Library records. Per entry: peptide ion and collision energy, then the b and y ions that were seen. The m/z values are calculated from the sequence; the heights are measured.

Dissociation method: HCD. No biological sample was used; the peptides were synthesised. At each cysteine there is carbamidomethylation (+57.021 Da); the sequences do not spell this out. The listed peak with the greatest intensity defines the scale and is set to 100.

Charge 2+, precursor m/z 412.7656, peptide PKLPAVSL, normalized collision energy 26
x=132.102 y=29 y1
x=219.134 y=100 y2
x=226.155 y=12 b2
x=303.702 y=7 b6++
x=318.202 y=2 y3
x=339.239 y=11 b3
x=347.218 y=10 b7++
x=486.292 y=5 y5
x=507.329 y=12 b5
x=599.376 y=5 y6
x=606.397 y=52 b6
x=693.429 y=17 b7
x=727.471 y=4 y7

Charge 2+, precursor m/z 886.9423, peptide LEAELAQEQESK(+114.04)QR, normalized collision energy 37
x=175.119 y=19 y1
x=243.134 y=81 b2
x=303.178 y=15 y2
x=314.171 y=63 b3
x=443.214 y=24 b4
x=545.315 y=10 y3
x=556.298 y=4 b5
x=627.335 y=2 b6
x=632.347 y=42 y4
x=761.390 y=30 y5
x=889.449 y=53 y6
x=1018.491 y=60 y7
x=1146.550 y=67 y8
x=1217.587 y=100 y9
x=1330.671 y=40 y10
x=1459.714 y=9 y11
x=1530.751 y=10 y12

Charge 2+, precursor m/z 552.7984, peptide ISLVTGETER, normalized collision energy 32
x=175.119 y=10 y1
x=201.123 y=24 b2
x=314.207 y=7 b3
x=405.209 y=6 y3
x=413.276 y=2 b4
x=534.252 y=4 y4
x=591.273 y=32 y5
x=692.321 y=100 y6
x=791.389 y=53 y7
x=904.473 y=29 y8
x=991.505 y=35 y9

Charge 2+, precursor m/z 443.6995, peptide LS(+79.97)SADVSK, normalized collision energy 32
x=147.113 y=27 y1
x=234.145 y=100 y2
x=281.090 y=9 b2
x=333.213 y=54 y3
x=448.240 y=36 y4
x=519.277 y=38 y5
x=606.309 y=49 y6
x=773.308 y=20 y7

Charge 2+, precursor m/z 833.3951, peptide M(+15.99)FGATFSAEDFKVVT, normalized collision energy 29
x=120.066 y=4 y1
x=219.134 y=12 y2
x=295.111 y=100 b2
x=318.202 y=2 y3
x=352.133 y=72 b3
x=423.170 y=38 b4
x=446.297 y=18 y4
x=524.217 y=17 b5
x=593.366 y=13 y5
x=671.286 y=9 b6
x=674.798 y=4 b12++
x=708.393 y=6 y6
x=724.332 y=24 b13++
x=758.318 y=4 b7
x=759.877 y=3 y14++
x=773.866 y=5 b14++
x=829.355 y=3 b8
x=837.435 y=5 y7
x=908.472 y=6 y8
x=958.398 y=3 b9
x=995.504 y=18 y9
x=1073.424 y=12 b10
x=1142.573 y=14 y10
x=1220.493 y=10 b11
x=1243.620 y=15 y11
x=1314.658 y=6 y12
x=1348.588 y=5 b12
x=1371.679 y=16 y13
x=1447.656 y=5 b13
x=1518.747 y=2 y14

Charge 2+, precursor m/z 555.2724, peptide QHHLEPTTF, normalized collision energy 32
x=166.086 y=84 y1
x=266.125 y=16 b2
x=267.134 y=100 y2
x=323.159 y=5 b5++
x=368.182 y=4 y3
x=371.685 y=6 b6++
x=403.184 y=33 b3
x=422.209 y=8 b7++
x=422.714 y=2 y7++
x=465.234 y=33 y4
x=472.733 y=5 b8++
x=516.268 y=18 b4
x=594.277 y=2 y5
x=645.310 y=71 b5
x=742.363 y=2 b6
x=843.411 y=11 b7
x=844.420 y=6 y7
x=944.458 y=6 b8

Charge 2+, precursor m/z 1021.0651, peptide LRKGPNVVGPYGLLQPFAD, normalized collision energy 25
x=134.045 y=2 y1
x=270.192 y=4 b2
x=352.150 y=3 y3
x=398.287 y=5 b3
x=449.203 y=100 y4
x=577.262 y=15 y5
x=676.396 y=5 b13++
x=690.346 y=4 y6
x=732.938 y=11 b14++
x=765.473 y=8 b7
x=796.967 y=91 b15++
x=845.494 y=14 b16++
x=864.541 y=20 b8
x=919.028 y=30 b17++
x=921.563 y=7 b9
x=954.546 y=56 b18++
x=1120.567 y=4 y10
x=1177.589 y=12 y11
x=1181.679 y=4 b11
x=1351.784 y=6 b13
x=1464.869 y=18 b14
x=1592.927 y=47 b15

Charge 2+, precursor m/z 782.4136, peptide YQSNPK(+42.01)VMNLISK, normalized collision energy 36
x=147.113 y=18 y1
x=234.145 y=73 y2
x=292.129 y=100 b2
x=347.229 y=27 y3
x=379.161 y=20 b3
x=460.313 y=16 y4
x=493.204 y=3 b4
x=536.315 y=53 y9++
x=574.356 y=29 y5
x=590.257 y=3 b5
x=705.396 y=57 y6
x=804.465 y=46 y7
x=859.431 y=2 b7
x=974.570 y=15 y8
x=1071.623 y=80 y9
x=1185.666 y=8 y10
x=1272.698 y=23 y11

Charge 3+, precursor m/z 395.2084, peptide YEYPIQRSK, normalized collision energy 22
x=293.113 y=21 b2
x=316.198 y=2 y5++
x=364.724 y=44 y6++
x=390.246 y=2 y3
x=446.256 y=100 y7++
x=456.177 y=2 b3
x=510.777 y=38 y8++
x=518.305 y=8 y4
x=553.229 y=2 b4
x=631.389 y=5 y5
x=728.441 y=10 y6

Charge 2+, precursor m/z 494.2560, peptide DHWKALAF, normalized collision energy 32
x=166.086 y=67 y1
x=237.123 y=37 y2
x=253.093 y=100 b2
x=319.656 y=5 b5++
x=368.213 y=4 y6++
x=376.198 y=9 b6++
x=411.716 y=10 b7++
x=436.742 y=15 y7++
x=439.172 y=29 b3
x=549.340 y=10 y5
x=567.267 y=8 b4
x=638.305 y=28 b5
x=735.419 y=19 y6
x=751.389 y=14 b6
x=822.426 y=11 b7